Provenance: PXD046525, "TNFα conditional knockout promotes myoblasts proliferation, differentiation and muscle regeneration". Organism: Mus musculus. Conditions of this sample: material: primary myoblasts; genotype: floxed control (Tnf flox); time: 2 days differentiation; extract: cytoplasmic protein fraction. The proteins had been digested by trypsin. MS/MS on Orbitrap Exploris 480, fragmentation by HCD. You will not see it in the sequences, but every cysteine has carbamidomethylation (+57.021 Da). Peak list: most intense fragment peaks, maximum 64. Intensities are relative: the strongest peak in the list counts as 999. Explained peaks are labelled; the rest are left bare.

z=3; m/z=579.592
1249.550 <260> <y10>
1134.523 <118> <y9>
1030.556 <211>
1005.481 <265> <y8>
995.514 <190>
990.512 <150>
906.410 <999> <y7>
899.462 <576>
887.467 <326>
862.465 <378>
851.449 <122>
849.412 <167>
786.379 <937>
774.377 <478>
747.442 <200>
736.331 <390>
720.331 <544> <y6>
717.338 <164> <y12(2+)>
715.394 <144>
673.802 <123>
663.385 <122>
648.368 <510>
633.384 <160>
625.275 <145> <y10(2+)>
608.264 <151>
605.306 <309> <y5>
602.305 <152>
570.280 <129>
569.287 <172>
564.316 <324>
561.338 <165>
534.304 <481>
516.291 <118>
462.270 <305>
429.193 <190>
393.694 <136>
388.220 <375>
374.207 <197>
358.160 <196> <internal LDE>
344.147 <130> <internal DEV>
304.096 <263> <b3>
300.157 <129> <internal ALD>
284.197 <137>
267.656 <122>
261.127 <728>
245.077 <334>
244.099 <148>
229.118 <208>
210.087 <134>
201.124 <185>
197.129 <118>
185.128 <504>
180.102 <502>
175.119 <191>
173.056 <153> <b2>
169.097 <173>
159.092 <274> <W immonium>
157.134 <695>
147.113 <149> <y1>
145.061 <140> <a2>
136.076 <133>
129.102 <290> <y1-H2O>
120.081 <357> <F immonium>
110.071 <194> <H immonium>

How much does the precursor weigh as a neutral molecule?
M = (m/z − 1.00728) × 3 = 1735.754 Da.

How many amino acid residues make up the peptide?
Length: 15 residues.

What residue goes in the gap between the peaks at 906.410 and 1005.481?
It works out to 99.071, which fits valine (V) (residue mass 99.068).

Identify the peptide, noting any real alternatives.
DGMALDEVWDSSHFK
Probability: 99%

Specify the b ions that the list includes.
b2 and b3.

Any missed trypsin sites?
It has none.